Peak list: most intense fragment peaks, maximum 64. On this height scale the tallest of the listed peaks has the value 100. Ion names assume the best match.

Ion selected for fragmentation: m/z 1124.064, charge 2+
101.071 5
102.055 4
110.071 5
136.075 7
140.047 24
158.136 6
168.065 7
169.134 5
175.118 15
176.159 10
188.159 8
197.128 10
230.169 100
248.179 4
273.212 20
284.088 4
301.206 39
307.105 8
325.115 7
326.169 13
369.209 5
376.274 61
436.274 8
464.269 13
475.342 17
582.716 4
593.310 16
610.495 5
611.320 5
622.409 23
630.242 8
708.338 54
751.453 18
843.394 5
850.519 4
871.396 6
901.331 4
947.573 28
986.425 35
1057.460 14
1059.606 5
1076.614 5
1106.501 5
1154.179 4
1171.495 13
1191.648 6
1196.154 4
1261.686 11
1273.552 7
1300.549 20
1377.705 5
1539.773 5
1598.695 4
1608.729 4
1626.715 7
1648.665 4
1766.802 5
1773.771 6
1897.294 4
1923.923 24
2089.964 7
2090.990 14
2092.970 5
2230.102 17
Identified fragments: 376.274: y1, 475.342: y2, 622.409: y3, 751.453: y4, 850.519: y5, 947.573: y6, 1076.614: y7, 1261.686: y9, 1539.773: y11, 301.206: b1, 464.269: b2, 593.310: b3, 708.338: b4, 871.396: b5, 986.425: b6, 1057.460: b7, 1171.495: b8, 1300.549: b9, 273.212: a1, 436.274: a2, 169.134: int(PV-CO), 197.128: int(PV), 326.169: int(EPV), 102.055: imm E, 136.075: imm Y, 230.169: tag ion
Leading candidate: (+229.16)-AYEDYDANEPVEFVK(+229.16)
Reliability: 0.99
Other possibilities: none
Formula: C97[13C]8H153N19[15N]2O33 | Theoretical neutral mass: 2246.1149 Da | Intensity explained: 67% | Cleavages seen: 14 of 14 | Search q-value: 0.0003

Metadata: The sample was taken from Nematostella vectensis. Conditions of this sample: material: decellularized mesoglea (extracellular matrix). Protein digestion was performed with trypsin. The measurements were made on Q Exactive.